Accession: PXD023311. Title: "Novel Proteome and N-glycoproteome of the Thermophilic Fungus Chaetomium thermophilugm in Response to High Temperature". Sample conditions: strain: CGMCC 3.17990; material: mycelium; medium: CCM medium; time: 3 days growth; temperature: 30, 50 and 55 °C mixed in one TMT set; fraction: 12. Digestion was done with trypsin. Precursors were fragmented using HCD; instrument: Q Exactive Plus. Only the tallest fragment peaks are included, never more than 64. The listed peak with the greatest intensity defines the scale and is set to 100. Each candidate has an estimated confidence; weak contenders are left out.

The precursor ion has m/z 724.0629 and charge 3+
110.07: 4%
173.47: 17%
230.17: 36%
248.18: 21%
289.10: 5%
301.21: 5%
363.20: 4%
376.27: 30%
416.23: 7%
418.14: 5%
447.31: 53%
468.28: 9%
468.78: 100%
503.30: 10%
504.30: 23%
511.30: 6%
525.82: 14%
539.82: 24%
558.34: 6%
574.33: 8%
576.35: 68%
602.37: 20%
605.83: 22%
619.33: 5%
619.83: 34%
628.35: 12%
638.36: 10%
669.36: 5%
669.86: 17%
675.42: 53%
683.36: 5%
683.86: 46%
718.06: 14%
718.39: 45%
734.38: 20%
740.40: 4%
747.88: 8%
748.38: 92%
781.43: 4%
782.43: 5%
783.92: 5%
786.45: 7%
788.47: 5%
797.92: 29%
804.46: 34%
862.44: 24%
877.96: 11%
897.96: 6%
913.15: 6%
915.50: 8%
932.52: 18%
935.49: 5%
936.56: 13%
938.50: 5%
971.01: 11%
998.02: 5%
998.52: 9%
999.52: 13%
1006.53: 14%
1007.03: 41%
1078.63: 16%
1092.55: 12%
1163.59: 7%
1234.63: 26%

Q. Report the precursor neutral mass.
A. Result 2169.167 Da; calc: (m/z − 1.00728) × 3.

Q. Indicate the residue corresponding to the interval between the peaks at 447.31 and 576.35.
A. The match is glutamate (E): gap 129.04, residue mass 129.04.

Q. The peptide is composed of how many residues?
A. Peptide length = 13 residues.

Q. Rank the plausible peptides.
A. [+229.1629]-AK[+229.1629]YDAAC[+57.0215]QEVEAK[+229.1629] (secure, 99%)

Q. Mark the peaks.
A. [(230.17, "tag ion"), (289.10, "int. C[+57.0215]Q"), (301.21, "b1"), (376.27, "y1"), (418.14, "int. C[+57.0215]QE"), (447.31, "y2"), (468.78, "b4^2+"), (504.30, "b5^2+"), (539.82, "b6^2+"), (558.34, "y3-H2O"), (576.35, "y3"), (619.83, "b7^2+"), (675.42, "y4"), (683.86, "b8^2+"), (718.06, "prec-H2O^3+"), (718.39, "prec-NH3^3+"), (748.38, "b9^2+"), (786.45, "y5-H2O"), (797.92, "b10^2+"), (804.46, "y5"), (862.44, "b11^2+"), (897.96, "b12^2+"), (915.50, "y6-NH3"), (932.52, "y6"), (935.49, "y12^2+"), (936.56, "b4"), (1078.63, "b6"), (1092.55, "y7"), (1163.59, "y8"), (1234.63, "y9")]

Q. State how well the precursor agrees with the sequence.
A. The error is -1.8 ppm, given a calculated m/z of 724.0642.

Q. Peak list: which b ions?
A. b1, b4, b5, b6, b7, b8, b9, b10, b11 and b12.